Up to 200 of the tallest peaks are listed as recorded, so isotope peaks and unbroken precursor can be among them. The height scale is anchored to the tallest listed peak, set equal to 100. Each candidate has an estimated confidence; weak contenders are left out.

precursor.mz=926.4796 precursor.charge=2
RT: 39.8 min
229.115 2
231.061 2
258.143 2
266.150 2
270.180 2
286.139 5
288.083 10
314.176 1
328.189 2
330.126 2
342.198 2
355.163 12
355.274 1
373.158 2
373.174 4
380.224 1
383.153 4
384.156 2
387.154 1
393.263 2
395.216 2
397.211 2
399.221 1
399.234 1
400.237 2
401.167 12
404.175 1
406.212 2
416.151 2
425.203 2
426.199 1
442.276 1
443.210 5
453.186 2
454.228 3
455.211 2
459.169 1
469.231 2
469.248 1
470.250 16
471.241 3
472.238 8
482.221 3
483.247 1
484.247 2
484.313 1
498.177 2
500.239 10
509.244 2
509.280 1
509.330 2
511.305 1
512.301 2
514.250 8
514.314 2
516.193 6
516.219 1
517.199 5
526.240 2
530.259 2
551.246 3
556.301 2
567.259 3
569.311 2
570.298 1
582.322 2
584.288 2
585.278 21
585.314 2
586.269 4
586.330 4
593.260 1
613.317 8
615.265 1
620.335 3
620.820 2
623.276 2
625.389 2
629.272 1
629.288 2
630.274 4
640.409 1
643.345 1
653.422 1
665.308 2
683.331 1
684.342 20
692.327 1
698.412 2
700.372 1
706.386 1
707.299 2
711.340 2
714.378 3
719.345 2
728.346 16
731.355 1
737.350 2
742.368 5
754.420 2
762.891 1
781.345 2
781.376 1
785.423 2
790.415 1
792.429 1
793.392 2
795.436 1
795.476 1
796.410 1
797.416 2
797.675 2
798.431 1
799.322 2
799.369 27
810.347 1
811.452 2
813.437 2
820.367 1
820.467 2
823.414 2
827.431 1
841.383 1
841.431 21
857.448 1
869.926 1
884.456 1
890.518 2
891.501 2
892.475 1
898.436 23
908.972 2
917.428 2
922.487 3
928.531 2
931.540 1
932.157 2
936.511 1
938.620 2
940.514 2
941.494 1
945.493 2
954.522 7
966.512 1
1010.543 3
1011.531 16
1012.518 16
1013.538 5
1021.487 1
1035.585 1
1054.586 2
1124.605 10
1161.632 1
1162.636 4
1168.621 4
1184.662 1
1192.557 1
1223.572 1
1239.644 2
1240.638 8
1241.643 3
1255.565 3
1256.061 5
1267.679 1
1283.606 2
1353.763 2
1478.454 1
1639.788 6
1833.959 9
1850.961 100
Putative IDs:
#1 IVDDGIDILVDVN[+0.9840]GHTR (95%)
Modifications: deamidation on N13 | Calculated monoisotopic mass: 1850.9374 Da | Mass error: +3.9 ppm | Explained intensity: 40% | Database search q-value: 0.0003 | Protein: protein O-GlcNAc transferase (CCNA_01164, A0A0H3C799) | Residues: 322-338 | Protein's organism: Caulobacter vibrioides
Annotation:
470.250  y4
585.278  y5
684.342  y6
799.369  y7
898.436  y8
1011.531  y9
1124.605  y10
1239.644  y11
762.891  y14^2
1639.788  y15
869.926  y16^2
328.189  b3
443.210  b4
500.239  b5
613.317  b6
728.346  b7
841.431  b8
954.522  b9
1168.621  b11
1267.679  b12
395.216  y3-18
567.259  y5-18
781.345  y7-18
425.203  b4-18
482.221  b5-18
823.414  b8-18
936.511  b9-18
1035.585  b10-18
472.238  a5
813.437  a8
286.139  internal-DGI
288.083  internal-DDG
387.154  internal-VDDG
399.221  internal-GIDI
401.167  internal-DDGI

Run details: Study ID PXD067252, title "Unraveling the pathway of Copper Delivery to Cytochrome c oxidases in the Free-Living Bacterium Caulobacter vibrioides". Origin (species): Caulobacter vibrioides NA1000. Sample conditions: strain: NA1000; material: whole cells. Protease: trypsin. Instrument: timsTOF Pro.